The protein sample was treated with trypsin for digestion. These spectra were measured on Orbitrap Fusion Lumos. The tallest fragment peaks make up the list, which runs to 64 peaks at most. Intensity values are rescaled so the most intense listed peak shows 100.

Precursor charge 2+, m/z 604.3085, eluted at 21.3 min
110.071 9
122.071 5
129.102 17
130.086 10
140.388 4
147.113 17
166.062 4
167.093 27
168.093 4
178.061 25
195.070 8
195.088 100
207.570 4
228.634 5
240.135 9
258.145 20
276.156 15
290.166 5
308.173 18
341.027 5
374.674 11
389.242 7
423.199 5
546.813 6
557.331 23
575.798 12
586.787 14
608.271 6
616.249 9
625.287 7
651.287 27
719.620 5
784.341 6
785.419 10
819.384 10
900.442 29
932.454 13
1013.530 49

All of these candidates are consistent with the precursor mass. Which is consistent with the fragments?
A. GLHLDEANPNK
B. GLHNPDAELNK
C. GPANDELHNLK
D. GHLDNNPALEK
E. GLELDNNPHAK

Pick D, GHLDNNPALEK.

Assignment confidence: 0.99
Fragment annotation: 147.113 = y1; 276.156 = y2; 389.242 = y3; 557.331 = y5; 785.419 = y7; 900.442 = y8; 1013.530 = y9; 575.798 = y10²⁺; 195.088 = b2; 308.173 = b3; 423.199 = b4; 651.287 = b6; 374.674 = b7²⁺; 819.384 = b8; 932.454 = b9; 129.102 = y1-H2O; 130.086 = y1-NH3; 258.145 = y2-H2O; 290.166 = b3-H2O; 167.093 = a2; 110.071 = immonium H